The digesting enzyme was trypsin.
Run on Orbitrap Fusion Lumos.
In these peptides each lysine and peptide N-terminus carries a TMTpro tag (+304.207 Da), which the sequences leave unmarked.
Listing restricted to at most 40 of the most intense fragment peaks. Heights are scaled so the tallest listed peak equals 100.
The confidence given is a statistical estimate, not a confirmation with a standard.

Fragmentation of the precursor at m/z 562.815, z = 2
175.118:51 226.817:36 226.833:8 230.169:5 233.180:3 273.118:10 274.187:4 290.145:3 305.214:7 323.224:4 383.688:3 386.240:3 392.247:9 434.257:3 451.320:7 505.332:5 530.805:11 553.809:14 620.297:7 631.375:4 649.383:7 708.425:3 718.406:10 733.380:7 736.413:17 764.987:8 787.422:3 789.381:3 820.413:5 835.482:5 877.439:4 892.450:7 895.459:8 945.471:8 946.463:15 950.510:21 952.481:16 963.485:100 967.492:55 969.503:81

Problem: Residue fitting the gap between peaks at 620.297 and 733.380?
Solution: The gap comes to 113.083. The residue that fits is leucine or isoleucine (L/I), residue mass 113.084.

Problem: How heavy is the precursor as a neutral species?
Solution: 1123.615 Da, from (m/z − 1.00728) × 2.

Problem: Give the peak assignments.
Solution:
| m/z | ion |
|---|---|
| 175.12 | y1 +R |
| 290.15 | y2 +D |
| 620.30 | y6 |
| 733.38 | y7 +L |
| 392.25 | b1 +S |
| 505.33 | b2 +L |
| 649.38 | b4 +GS |
| 736.41 | b5 +S |
| 835.48 | b6 +V |
| 950.51 | b7 +D |
| 273.12 | y2-NH3 |
| 631.38 | b4-H2O |
| 718.41 | b5-H2O |
| 553.81 | precursor-H2O++ |
| 305.21 | whole tag |

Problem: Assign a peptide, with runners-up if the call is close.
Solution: SLGSSVDR, 99%

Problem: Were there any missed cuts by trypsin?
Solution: Zero missed sites.

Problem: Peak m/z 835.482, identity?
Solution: Peak at m/z 835.482, assigned b6: the first 6 residues (SLGSSV), charge 1+.

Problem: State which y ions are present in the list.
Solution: y1, y2, y6 and y7.

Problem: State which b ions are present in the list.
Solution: b1, b2, b4, b5, b6 and b7.